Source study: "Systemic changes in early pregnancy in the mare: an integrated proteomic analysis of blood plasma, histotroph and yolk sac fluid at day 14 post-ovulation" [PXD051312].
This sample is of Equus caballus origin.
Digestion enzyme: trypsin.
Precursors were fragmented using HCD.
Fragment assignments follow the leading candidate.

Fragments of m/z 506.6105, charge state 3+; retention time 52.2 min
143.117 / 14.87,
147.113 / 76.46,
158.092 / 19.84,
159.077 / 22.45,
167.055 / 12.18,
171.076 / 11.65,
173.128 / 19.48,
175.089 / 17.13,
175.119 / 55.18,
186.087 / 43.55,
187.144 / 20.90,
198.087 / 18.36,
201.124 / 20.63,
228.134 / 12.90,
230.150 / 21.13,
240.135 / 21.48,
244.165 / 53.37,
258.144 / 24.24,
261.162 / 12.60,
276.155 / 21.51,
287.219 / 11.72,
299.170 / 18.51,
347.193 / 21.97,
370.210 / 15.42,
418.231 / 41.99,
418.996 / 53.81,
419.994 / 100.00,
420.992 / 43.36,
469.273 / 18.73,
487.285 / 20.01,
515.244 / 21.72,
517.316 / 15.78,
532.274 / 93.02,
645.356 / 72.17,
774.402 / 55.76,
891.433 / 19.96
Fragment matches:
- 147.11: y1
- 158.09: internal NA-CO
- 159.08: b2
- 173.13: internal VT-CO
- 186.09: internal NA
- 201.12: internal VT
- 228.13: internal IN
- 230.15: internal TK
- 258.14: y2-H2O
- 276.16: y2
- 299.17: internal INA
- 347.19: y3
- 370.21: b4-H2O
- 418.23: y4
- 469.27: b5-H2O
- 487.29: b5
- 515.24: y5-NH3
- 532.27: y5
- 645.36: y6
- 774.40: b8
Call: SATKVTADVINAAEK
P(correct): 99%
Mods: none
Chemical formula: C64H112N18O24
Explained intensity: 58%
Bond coverage: 9 of 14
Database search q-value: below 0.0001
Precursor neutral mass: 1516.810 Da